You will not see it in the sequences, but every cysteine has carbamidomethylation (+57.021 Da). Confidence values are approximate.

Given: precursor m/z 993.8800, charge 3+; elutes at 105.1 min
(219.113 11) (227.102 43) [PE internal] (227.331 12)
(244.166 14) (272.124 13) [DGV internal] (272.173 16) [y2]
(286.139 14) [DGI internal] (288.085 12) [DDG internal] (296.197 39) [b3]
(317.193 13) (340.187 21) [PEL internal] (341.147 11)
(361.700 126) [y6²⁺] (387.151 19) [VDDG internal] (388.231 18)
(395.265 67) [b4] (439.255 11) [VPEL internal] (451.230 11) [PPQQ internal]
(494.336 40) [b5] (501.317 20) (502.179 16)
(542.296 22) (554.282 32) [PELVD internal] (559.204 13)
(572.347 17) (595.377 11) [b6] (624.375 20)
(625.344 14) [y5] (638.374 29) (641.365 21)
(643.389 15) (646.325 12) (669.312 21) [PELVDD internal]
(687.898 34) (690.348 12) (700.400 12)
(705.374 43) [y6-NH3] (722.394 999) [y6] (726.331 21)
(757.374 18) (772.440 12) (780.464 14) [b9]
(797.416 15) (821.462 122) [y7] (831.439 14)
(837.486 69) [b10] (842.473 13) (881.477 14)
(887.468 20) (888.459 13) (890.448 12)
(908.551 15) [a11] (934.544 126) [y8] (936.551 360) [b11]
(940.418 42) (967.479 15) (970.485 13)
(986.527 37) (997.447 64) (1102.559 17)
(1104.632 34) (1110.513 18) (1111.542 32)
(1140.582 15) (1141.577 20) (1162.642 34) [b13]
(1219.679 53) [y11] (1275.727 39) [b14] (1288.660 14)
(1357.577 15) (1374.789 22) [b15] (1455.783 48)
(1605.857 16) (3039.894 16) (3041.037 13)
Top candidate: VPVVVTGAGGVPELVDDGVDGILVPPQQPR
Estimated confidence: 99%
Lower-ranked matches: none close
PTMs: none
Monoisotopic mass: 2978.6077 Da
Error: +3.5 ppm
Cleavages seen: 16 of 29
Protein: Glycosyl transferase, group 1 family protein (MXAN_7445, Q1CVM3)
Position in protein: 334-363
Precursor neutral mass: 2978.618 Da

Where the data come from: Organism(s): Myxococcus xanthus DK 1622. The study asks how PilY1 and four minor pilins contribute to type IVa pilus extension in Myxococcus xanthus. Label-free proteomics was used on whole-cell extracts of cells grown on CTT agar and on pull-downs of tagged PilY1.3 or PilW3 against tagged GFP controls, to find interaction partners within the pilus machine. Sample details: strain: DK1622 derivative. enzyme=trypsin. The instrument was Q Exactive.